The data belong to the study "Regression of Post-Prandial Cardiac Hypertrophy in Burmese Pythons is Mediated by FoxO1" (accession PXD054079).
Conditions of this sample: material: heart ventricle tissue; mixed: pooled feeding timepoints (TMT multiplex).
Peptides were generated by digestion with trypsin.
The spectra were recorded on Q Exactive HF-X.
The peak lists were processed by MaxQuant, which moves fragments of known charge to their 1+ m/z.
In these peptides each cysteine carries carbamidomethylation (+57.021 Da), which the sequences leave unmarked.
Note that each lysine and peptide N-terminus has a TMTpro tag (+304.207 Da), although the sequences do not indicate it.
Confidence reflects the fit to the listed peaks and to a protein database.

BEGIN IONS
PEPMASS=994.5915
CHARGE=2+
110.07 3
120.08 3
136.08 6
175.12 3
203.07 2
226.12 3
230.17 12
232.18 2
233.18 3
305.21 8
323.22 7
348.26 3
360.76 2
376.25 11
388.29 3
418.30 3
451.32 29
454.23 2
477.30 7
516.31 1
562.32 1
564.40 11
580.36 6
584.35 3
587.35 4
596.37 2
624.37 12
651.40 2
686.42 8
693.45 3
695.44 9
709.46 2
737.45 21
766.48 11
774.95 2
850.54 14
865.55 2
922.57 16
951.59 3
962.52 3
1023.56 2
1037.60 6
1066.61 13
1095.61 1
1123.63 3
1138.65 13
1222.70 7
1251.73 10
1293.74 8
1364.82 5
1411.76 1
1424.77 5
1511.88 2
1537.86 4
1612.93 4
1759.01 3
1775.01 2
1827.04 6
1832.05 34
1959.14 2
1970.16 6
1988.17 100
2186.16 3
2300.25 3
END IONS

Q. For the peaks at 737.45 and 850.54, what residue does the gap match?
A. The gap comes to 113.09. The residue that fits is leucine or isoleucine (L/I), residue mass 113.08.

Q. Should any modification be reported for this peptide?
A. Yes: deamidation on N7.

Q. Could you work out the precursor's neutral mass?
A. The neutral mass is 1987.168 Da, from (m/z − 1.00728) × 2.

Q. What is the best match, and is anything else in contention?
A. ATFIITN(deam)GVAMLK (99%)

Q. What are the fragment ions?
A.
  1988.17 prec
  451.32 y1
  737.45 b4
  922.57 y6
  850.54 b5
  1138.65 y8
  1066.61 b7
  624.37 b3
  376.25 b1
  766.48 y4
  564.40 y2
  1251.73 y9
  695.44 y3
  305.21 whole tag
  1293.74 b10
  1222.70 b9
  477.30 b2
  1037.60 y7
  1364.82 y10
  1424.77 b11
  1537.86 b12
  1612.93 y12
  951.59 b6
  348.26 a1
  120.08 Imm-F
  1123.63 b8
  596.37 a3
  865.55 y5
  1511.88 y11
  709.46 a4

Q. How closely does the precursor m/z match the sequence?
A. Theoretical m/z = 994.5909, thus error = +0.6 ppm.

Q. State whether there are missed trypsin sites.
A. There are none.